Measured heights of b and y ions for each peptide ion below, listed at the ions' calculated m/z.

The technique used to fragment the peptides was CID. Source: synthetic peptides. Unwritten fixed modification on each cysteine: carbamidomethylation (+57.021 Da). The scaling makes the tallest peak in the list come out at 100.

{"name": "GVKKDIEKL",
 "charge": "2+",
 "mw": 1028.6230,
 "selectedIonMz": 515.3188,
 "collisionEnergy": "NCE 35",
 "peaks": {"449.771": [100, "b8^2"],"770.441": [26, "b7"],"437.274": [22, "y7^2"],"745.445": [15, "y6"],"502.324": [8, "y4"],"260.197": [8, "y2"],"617.350": [7, "y5"],"528.314": [6, "b5"],"641.398": [5, "b6"],"873.540": [5, "y7"],"413.287": [3, "b4"],"389.239": [2, "y3"],"285.192": [1, "b3"],"898.536": [1, "b8"],"157.097": [1, "b2"],"385.724": [1, "b7^2"],"373.226": [1, "y6^2"],"321.203": [1, "b6^2"],"207.147": [1, "b4^2"],"309.179": [1, "y5^2"]}}

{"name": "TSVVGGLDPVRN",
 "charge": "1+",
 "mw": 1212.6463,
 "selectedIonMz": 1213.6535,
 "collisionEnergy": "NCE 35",
 "peaks": {"485.283": [100, "y4"],"1081.600": [52, "b11"],"729.378": [2, "b8"],"1025.574": [2, "y10"],"926.505": [2, "y9"],"827.437": [2, "y8"],"925.499": [2, "b10"],"713.394": [1, "y6"],"1112.606": [1, "y11"],"600.310": [1, "y5"],"501.267": [1, "b6"],"387.224": [1, "b4"],"826.430": [1, "b9"]}}

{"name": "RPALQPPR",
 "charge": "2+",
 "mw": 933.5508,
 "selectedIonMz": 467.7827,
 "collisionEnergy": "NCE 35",
 "peaks": {"778.457": [100, "y7"],"438.282": [78, "b4"],"566.341": [61, "b5"],"389.732": [22, "y7^2"],"369.224": [18, "y3"],"681.404": [13, "y6"],"610.367": [10, "y5"],"760.446": [8, "b7"],"497.283": [7, "y4"],"175.119": [7, "y1"],"254.161": [5, "b2"],"325.198": [3, "b3"],"283.674": [3, "b5^2"],"332.200": [3, "b6^2"],"663.394": [2, "b6"],"272.172": [2, "y2"],"249.145": [1, "y4^2"],"380.727": [1, "b7^2"],"341.206": [1, "y6^2"],"219.645": [1, "b4^2"],"305.687": [1, "y5^2"]}}

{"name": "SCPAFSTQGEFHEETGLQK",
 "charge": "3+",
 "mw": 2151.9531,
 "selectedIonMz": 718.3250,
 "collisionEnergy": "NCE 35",
 "peaks": {"795.873": [100, "y14^2"],"869.408": [100, "y15^2"],"248.070": [67, "b2"],"752.357": [21, "y13^2"],"637.804": [16, "y11^2"],"563.228": [15, "b5"],"416.160": [9, "b4"],"701.833": [7, "y12^2"],"546.325": [6, "y5"],"804.325": [4, "b14^2"],"804.410": [4, "y7"],"675.283": [4, "b12^2"],"675.367": [4, "y6"],"936.388": [3, "b9"],"609.293": [3, "y10^2"],"650.260": [3, "b6"],"879.367": [2, "b8"],"941.469": [2, "y8"],"1088.537": [2, "y9"],"1003.931": [2, "b18^2"],"388.255": [1, "y3"],"471.238": [1, "y8^2"],"345.123": [1, "b3"],"751.308": [1, "b7"],"445.277": [1, "y4"],"1065.431": [1, "b10"],"1274.601": [1, "y11"],"939.902": [1, "b17^2"],"1212.499": [1, "b11"],"275.171": [1, "y2"],"1503.707": [1, "y13"],"402.709": [1, "y7^2"],"854.849": [1, "b15^2"],"1402.660": [1, "y12"],"1607.643": [1, "b14"],"1217.580": [1, "y10"],"338.187": [1, "y6^2"],"1737.808": [1, "y15"],"883.360": [1, "b16^2"]}}

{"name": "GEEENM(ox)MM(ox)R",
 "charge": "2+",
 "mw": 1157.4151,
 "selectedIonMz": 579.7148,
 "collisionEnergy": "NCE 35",
 "peaks": {"559.199": [100, "b5"],"714.273": [91, "y5"],"486.683": [72, "y7^2"],"453.195": [40, "y3"],"843.316": [40, "y6"],"445.157": [35, "b4"],"972.358": [34, "y7"],"322.154": [27, "y2"],"187.071": [25, "b2"],"175.119": [25, "y1"],"984.311": [23, "b8"],"600.230": [21, "y4"],"837.275": [20, "b7"],"551.204": [18, "y8^2"],"706.235": [16, "b6"],"316.114": [10, "b3"],"422.162": [7, "y6^2"],"357.640": [5, "y5^2"]}}

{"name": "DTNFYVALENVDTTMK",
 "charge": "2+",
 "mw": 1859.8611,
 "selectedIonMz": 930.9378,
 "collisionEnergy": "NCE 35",
 "peaks": {"1121.551": [100, "y10"],"808.387": [59, "y7"],"1050.514": [49, "y9"],"1220.619": [40, "y11"],"740.325": [34, "b6"],"1383.682": [32, "y12"],"595.276": [31, "y5"],"811.362": [30, "b7"],"1053.489": [26, "b9"],"1266.600": [21, "b11"],"478.193": [15, "b4"],"694.344": [14, "y6"],"480.249": [14, "y4"],"641.257": [14, "b5"],"1482.675": [10, "b13"],"379.201": [10, "y3"],"1167.532": [8, "b10"],"1381.627": [8, "b12"],"937.430": [7, "y8"],"1530.751": [4, "y13"],"924.446": [4, "b8"],"469.218": [4, "y8^2"],"873.424": [3, "y15^2"],"1714.763": [3, "b15"],"822.901": [3, "y14^2"],"331.125": [2, "b3"],"561.279": [2, "y10^2"],"692.345": [2, "y12^2"],"1583.722": [2, "b14"],"610.813": [1, "y11^2"],"278.153": [1, "y2"]}}

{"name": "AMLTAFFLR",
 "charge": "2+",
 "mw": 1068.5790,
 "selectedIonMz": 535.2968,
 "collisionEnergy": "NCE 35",
 "peaks": {"867.509": [100, "y7"],"754.425": [94, "y6"],"582.340": [88, "y4"],"653.377": [57, "y5"],"434.258": [43, "y7^2"],"488.254": [40, "b5"],"203.085": [38, "b2"],"435.271": [36, "y3"],"417.217": [29, "b4"],"316.169": [26, "b3"],"175.119": [25, "y1"],"635.322": [17, "b6"],"288.203": [14, "y2"],"895.475": [9, "b8"],"499.778": [9, "y8^2"],"782.391": [9, "b7"],"377.716": [1, "y6^2"],"998.549": [1, "y8"],"327.192": [1, "y5^2"]}}

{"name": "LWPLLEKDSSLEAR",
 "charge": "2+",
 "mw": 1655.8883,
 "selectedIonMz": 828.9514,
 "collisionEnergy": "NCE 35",
 "peaks": {"679.370": [100, "y12^2"],"1357.732": [10, "y12"],"1034.511": [9, "y9"],"777.374": [8, "y7"],"905.469": [7, "y8"],"662.347": [6, "y6"],"1147.595": [6, "y10"],"772.409": [5, "y13^2"],"574.301": [3, "y10^2"],"995.556": [3, "b8"],"752.434": [3, "b6"],"453.238": [3, "y8^2"],"300.171": [2, "b2"],"246.156": [2, "y2"],"1260.679": [2, "y11"],"1411.747": [2, "b12"],"623.392": [2, "b5"],"630.843": [2, "y11^2"],"575.315": [1, "y5"],"880.529": [1, "b7"],"510.307": [1, "b4"],"397.223": [1, "b3"],"488.283": [1, "y4"],"375.199": [1, "y3"],"1282.704": [1, "b11"],"1082.588": [1, "b9"],"1169.620": [1, "b10"],"706.377": [1, "b12^2"],"585.314": [1, "b10^2"],"1482.784": [1, "b13"],"498.282": [1, "b8^2"],"389.190": [1, "y7^2"],"1543.812": [1, "y13"]}}

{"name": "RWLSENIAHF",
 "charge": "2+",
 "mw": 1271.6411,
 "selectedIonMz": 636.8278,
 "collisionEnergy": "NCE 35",
 "peaks": {"970.510": [100, "b8"],"554.288": [94, "b9^2"],"303.145": [25, "y2"],"899.473": [20, "b7"],"601.309": [13, "y5"],"786.389": [8, "b6"],"374.182": [7, "y3"],"485.759": [6, "b8^2"],"672.346": [6, "b5"],"450.240": [3, "b7^2"],"456.272": [3, "b3"],"817.384": [2, "y7"],"487.266": [2, "y4"],"1107.569": [2, "b9"],"730.352": [2, "y6"],"543.304": [2, "b4"],"393.698": [2, "b6^2"],"1116.547": [2, "y9"],"343.188": [1, "b2"],"465.738": [1, "y8^2"],"930.468": [1, "y8"],"409.196": [1, "y7^2"],"301.158": [1, "y5^2"],"365.680": [1, "y6^2"]}}